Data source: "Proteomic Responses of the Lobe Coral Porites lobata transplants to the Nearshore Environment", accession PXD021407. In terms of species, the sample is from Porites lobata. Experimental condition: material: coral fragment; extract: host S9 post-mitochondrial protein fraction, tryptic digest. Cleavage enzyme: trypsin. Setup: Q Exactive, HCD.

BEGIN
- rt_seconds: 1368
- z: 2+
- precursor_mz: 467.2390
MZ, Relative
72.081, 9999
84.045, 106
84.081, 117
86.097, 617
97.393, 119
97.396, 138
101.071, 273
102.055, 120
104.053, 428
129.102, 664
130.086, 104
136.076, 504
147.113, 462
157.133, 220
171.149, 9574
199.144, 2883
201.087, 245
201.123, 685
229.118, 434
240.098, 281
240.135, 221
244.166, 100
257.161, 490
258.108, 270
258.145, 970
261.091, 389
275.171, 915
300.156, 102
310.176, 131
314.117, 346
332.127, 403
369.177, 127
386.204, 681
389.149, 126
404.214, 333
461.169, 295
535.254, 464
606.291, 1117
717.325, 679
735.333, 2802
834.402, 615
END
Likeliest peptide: VVEAMEQK
How sure: 99%
Mods: none
Molecular formula: C39H68N10O14S
Calculated monoisotopic mass: 932.4637 Da
Precursor mass error: -0.3 ppm
Cleavages seen: 7 of 7
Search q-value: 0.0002
Order not shown by the fragments: none
Assignments: 147.113 (y1 +K), 275.171 (y2 +Q), 404.214 (y3 +E), 535.254 (y4 +M), 606.291 (y5 +A), 735.333 (y6 +E), 834.402 (y7 +V), 199.144 (b2 +VV), 129.102 (y1-H2O), 130.086 (y1-NH3), 257.161 (y2-H2O), 258.145 (y2-NH3), 386.204 (y3-H2O), 717.325 (y6-H2O), 310.176 (b3-H2O), 171.149 (a2), 201.087 (int(EA)), 201.123 (int(VE-CO)), 229.118 (int(VE)), 240.098 (int(EQ-H2O)), 258.108 (int(EQ)), 261.091 (int(ME)), 300.156 (int(VEA)), 314.117 (int(EAM-H2O)), 332.127 (int(EAM)), 389.149 (int(MEQ)), 461.169 (int(EAME)), 72.081 (Imm-V), 84.045 (Imm-E-H2O), 84.081 (Imm-K-NH3), 101.071 (Imm-Q), 102.055 (Imm-E), 104.053 (Imm-M)